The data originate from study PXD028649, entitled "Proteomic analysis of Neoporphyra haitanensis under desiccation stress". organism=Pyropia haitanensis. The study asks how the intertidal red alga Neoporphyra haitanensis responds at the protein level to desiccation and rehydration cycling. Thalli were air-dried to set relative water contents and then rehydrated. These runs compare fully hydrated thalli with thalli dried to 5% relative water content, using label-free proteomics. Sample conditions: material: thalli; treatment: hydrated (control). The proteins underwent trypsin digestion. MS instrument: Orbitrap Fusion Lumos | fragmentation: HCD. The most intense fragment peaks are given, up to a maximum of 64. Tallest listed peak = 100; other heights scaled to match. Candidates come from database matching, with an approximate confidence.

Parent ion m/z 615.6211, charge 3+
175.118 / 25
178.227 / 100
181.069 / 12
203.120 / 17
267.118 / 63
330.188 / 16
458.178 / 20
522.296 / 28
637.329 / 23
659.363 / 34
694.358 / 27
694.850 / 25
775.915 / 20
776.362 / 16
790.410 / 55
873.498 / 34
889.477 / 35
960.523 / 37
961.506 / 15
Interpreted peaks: {"175.118": "y1", "659.363": "y5", "330.188": "y5++", "790.410": "y6", "889.477": "y7", "960.523": "y8", "637.329": "y11++", "694.358": "y13++", "458.178": "b3", "267.118": "a2"}
Ranking:
1) M[Oxidation]FYGGPSEAVMHAIYR (very strong, 99%)
Modified residues: oxidation on M1
Error: +1.6 ppm
Intensity explained: 56%
Measured neutral mass: 1843.841 Da
Order not shown by the fragments: M1-Y3, P6-E8, H12-Y15